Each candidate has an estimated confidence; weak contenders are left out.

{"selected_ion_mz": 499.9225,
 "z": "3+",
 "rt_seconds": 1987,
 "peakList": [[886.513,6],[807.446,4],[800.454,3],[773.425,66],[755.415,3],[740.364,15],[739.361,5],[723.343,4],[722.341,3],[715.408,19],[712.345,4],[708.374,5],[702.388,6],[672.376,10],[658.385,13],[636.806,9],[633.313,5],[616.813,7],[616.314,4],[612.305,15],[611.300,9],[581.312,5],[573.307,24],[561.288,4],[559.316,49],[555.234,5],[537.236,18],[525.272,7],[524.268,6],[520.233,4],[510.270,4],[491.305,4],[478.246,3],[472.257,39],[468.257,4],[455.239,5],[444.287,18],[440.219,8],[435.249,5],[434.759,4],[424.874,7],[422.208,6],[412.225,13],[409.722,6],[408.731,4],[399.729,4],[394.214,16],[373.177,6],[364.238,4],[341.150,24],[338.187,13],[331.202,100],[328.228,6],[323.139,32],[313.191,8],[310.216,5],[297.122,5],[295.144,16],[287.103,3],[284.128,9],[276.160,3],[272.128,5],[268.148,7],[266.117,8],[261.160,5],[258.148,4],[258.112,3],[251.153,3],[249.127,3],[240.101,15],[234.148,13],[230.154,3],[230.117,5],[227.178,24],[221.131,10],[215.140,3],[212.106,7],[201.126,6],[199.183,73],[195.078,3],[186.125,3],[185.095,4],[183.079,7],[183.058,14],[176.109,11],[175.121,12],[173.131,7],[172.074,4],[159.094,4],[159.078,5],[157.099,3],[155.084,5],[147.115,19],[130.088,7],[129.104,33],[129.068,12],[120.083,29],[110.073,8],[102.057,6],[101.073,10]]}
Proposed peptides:
#1 FTQADGAVDK(cam)FNK [0.25]
#2 FTQADGAVD(cam)KFNK [0.15]
Observed mass: 1496.746 Da
Fragment assignments (top candidate):
* 147.115 = y1+
* 261.160 = y2+
* 708.374 = y5+
* 807.446 = y6+
* 468.257 = y8++
* 561.288 = y10++
* 249.127 = b2+
* 129.104 = y1-H2O+
* 130.088 = y1-NH3+
* 616.314 = y11-H2O++
* 221.131 = a2+
* 101.073 = immonium Q
* 120.083 = immonium F

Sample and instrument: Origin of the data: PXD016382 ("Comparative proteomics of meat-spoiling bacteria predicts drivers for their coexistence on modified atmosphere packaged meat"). Conditions of this sample: material: bacterial cells; medium: meat simulation medium; time: exponential growth phase. Protease: trypsin. Tandem mass spectra were obtained on Q Exactive HF-X by means of HCD fragmentation.